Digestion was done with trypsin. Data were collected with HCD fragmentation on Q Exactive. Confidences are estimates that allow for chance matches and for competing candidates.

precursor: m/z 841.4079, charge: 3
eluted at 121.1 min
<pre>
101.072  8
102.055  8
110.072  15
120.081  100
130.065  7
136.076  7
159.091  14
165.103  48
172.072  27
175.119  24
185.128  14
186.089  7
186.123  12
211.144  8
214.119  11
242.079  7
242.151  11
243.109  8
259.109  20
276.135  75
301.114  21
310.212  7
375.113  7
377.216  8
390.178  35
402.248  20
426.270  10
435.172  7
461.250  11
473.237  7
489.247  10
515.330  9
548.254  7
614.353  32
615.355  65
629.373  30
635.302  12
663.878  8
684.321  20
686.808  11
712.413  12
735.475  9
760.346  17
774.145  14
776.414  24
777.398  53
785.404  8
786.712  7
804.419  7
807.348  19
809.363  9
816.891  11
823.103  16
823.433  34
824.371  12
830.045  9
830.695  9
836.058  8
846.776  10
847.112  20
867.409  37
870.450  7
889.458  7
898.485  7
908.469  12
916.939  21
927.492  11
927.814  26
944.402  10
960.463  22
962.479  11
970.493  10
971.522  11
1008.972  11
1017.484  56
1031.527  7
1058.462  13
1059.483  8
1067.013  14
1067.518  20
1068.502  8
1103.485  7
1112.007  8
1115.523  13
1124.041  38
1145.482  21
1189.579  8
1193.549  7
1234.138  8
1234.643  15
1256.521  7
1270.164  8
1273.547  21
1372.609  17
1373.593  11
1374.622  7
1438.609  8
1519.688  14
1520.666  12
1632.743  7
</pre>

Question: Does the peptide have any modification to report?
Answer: No, nothing to report.

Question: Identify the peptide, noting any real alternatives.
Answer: FQNVNSVTLFVQSNHGDEETTR (90%)

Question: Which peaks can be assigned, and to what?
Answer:
- F immonium, 120.081
- b2, 276.135
- y18(2+), 1017.484
- y15(2+), 867.409
- b3, 390.178
- y1, 175.119
- y17(2+), 960.463
- y11, 1273.547
- y10, 1145.482
- y16(2+), 916.939
- y19(2+) M+1, 1067.518
- b2-NH3, 259.109
- y7, 807.348
- y13(2+), 760.346
- y12, 1372.609
- H immonium, 110.072
- y13, 1519.688
- y19(2+), 1067.013
- b20-NH3(2+), 1115.523
- y9, 1058.462
- y5, 635.302
- internal NV-CO, 186.123
- a4, 461.250
- b18(2+), 1008.972
- y14(2+), 816.891
- internal NV, 214.119
- y12(2+), 686.808
- y8, 944.402
- b4, 489.247
- Q immonium, 101.072
- y3, 377.216
- internal QN, 243.109
- E immonium, 102.055
- y11-NH3, 1256.521
- y14, 1632.743
Probable second peptide in the scan: NGETYNGHLVSC[Carbamidomethyl]DNWM[Oxidation]NINLR, charge 3, m/z 841.71; its peaks: b2 172.072, b3 301.114, y3 402.248, y4 515.330, y5 629.373, y6 776.414